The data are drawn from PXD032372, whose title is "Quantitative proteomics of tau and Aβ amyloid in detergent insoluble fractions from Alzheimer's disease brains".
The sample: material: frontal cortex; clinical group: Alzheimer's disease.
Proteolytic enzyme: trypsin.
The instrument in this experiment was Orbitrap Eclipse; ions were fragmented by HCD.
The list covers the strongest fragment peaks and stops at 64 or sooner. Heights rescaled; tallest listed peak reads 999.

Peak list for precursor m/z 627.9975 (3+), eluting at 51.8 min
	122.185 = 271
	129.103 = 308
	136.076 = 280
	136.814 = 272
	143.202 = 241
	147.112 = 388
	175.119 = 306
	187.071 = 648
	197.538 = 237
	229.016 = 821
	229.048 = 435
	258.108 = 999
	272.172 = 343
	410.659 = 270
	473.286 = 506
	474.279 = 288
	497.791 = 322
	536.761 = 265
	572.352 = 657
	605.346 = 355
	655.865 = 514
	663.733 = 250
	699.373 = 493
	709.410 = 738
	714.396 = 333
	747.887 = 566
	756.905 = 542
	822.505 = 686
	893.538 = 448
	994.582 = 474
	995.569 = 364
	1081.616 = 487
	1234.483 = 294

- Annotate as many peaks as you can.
  175.119	y1 +R
473.286	y4 +AVQ
572.352	y5 +V
709.410	y6 +H
822.505	y7 +L
893.538	y8 +A
994.582	y9 +T
497.791	y9++
1081.616	y10 +S
605.346	y11++ +Q
655.865	y12++ +T
699.373	y13++ +S
187.071	b2 +AD
258.108	b3 +A
747.887	y14-NH3++

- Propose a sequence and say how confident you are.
  ADAINSTQSTALHVAVQR, probability 0.99

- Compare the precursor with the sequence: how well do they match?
  Calculated m/z: 627.9974; error: +0.1 ppm.

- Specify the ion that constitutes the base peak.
  m/z 258.108 is identified as b3, representing the first 3 residues (ADA), charge 1+.

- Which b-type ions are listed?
  b2 and b3.

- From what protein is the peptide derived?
  E3 ubiquitin-protein ligase MIB2 (MIB2, Q96AX9), residues 524 to 541.